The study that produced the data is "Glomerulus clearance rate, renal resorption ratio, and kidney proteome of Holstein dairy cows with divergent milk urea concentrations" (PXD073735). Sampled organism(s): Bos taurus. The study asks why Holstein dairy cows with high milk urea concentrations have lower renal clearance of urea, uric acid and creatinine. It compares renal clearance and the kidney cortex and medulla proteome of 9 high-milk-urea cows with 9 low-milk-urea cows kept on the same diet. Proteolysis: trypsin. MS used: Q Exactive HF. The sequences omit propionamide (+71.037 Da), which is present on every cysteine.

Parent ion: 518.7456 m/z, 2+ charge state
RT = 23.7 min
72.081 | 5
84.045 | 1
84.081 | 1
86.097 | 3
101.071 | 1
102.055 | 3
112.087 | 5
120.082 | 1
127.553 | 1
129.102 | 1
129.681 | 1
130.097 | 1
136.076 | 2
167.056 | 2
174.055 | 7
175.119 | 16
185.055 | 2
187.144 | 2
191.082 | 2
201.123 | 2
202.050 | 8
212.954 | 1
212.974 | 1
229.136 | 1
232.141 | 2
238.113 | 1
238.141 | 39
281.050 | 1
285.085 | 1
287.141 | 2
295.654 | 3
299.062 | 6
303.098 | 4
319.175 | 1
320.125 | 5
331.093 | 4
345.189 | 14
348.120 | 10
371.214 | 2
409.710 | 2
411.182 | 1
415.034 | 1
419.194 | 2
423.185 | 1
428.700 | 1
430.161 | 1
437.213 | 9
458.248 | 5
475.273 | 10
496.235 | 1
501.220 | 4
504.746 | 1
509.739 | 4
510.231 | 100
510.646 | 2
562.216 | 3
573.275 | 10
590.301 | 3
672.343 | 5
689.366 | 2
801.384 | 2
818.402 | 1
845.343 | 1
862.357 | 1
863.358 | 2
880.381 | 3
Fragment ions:
175.119: y1
475.273: y4
238.141: y4++
590.301: y5
295.654: y5++
562.216: b5
371.214: y3-NH3
458.248: y4-NH3
229.136: y4-H2O++
573.275: y5-NH3
287.141: y5-NH3++
845.343: b8-NH3
509.739: parent-H2O++
510.231: parent-NH3++
84.045: imm(E-H2O)
86.097: imm(L/I)
102.055: imm(E)
112.087: imm(R-NH3)
Rank 1: M(+15.99)GLEDSGRR
Assignment confidence: 0.90
Modifications: oxidation on M1; Formula: C39H69N15O16S; Calculated mass: 1035.4767 Da; From protein: Alanine and arginine rich domain containing protein (AARD, G3MXY2); Protein positions: 1-9; Species: Bos taurus; Residues the ladder does not order: M1-E4, S6-R8